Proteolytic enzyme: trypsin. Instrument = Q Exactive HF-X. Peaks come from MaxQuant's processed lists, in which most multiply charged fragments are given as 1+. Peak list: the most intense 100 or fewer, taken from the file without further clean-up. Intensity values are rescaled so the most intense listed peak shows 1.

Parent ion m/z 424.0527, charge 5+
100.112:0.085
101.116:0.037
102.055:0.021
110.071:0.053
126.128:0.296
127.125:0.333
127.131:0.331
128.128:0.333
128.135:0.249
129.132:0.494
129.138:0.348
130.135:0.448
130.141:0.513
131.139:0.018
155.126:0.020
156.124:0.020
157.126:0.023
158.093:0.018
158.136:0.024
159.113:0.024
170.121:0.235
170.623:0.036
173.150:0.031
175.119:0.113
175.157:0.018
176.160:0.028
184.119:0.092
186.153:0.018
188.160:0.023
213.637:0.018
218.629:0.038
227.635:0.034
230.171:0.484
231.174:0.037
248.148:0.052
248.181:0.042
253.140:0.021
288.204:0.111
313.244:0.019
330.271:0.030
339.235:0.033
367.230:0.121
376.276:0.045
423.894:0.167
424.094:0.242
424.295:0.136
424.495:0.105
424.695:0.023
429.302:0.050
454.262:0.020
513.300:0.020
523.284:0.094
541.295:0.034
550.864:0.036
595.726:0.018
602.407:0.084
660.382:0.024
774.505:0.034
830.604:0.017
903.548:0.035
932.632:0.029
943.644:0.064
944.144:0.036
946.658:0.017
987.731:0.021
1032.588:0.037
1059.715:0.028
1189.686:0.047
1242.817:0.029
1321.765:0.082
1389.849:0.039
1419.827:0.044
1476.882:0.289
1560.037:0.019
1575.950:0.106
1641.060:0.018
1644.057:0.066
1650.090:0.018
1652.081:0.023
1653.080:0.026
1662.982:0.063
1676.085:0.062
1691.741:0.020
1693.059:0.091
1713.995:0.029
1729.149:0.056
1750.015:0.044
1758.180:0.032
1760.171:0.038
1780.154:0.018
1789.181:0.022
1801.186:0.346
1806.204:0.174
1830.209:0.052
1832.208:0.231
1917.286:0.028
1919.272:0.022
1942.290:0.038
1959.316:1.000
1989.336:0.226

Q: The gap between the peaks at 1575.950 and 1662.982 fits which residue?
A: Gap 87.032: serine (S), residue mass 87.032.

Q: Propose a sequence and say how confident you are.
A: [TMT6plex]-HSSVSK[TMT6plex]EEK[TMT6plex]ELR
Reliability: high
Other contenders: none found

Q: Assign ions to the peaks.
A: 175.12 [y1], 288.20 [y2], 774.51 [y4], 903.55 [y5], 1032.59 [y6], 1389.85 [y7], 1476.88 [y8], 1575.95 [y9], 1662.98 [y10], 1750.02 [y11], 367.23 [b1], 184.12 [b1++], 454.26 [b2], 227.64 [b2++], 541.30 [b3], 158.09 [y1-NH3], 218.63 [b2-H2O++], 523.28 [b3-H2O], 339.24 [a1], 513.30 [a3], 102.06 [immonium E], 110.07 [immonium H], 230.17 [tag ion], 126.13 [reporter], 127.13 [reporter], 127.13 [reporter], 128.13 [reporter], 128.14 [reporter], 129.13 [reporter], 129.14 [reporter], 130.14 [reporter], 130.14 [reporter], 131.14 [reporter], 231.17 [tag ion isotope]

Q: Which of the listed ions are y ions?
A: y1, y2, y4, y5, y6, y7, y8, y9, y10 and y11.

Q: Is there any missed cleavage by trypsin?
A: 2 found, after K6 and K9.